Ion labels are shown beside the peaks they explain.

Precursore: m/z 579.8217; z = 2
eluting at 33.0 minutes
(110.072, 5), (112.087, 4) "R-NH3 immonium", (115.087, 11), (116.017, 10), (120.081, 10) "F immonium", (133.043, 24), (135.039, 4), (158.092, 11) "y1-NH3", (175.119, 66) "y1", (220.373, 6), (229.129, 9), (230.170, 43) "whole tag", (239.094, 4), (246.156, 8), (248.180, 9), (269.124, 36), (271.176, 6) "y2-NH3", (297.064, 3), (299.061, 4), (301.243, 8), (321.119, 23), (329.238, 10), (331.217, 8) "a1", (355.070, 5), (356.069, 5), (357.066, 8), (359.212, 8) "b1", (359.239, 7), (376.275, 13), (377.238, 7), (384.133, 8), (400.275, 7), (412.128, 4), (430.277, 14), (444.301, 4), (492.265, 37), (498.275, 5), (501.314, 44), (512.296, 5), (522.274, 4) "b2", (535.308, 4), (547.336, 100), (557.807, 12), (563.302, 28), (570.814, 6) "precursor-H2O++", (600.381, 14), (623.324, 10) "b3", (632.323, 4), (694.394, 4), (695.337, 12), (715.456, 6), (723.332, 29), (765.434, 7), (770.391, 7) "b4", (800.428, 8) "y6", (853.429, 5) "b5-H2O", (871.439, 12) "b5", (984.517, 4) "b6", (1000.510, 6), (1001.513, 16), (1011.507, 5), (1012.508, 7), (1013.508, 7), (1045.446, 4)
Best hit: [TMT6plex]-EYTFTLR (prob. 0.99)
Modifications: a TMT 6/10/11-plex tag on the N-terminus
Theoretical neutral mass: 1157.6284 Da
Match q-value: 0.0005
Organism: Oceanidesulfovibrio marinus
Order taken from the database: none

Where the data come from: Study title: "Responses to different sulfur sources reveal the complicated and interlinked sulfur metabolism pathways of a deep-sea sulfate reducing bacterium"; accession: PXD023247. In terms of species, the sample is from Oceanidesulfovibrio marinus. Conditions of this sample: run type: fraction series; strain: CS1; material: cells. Peptides were generated by digestion with trypsin. Mass spectrometer Q Exactive Plus, fragmentation HCD.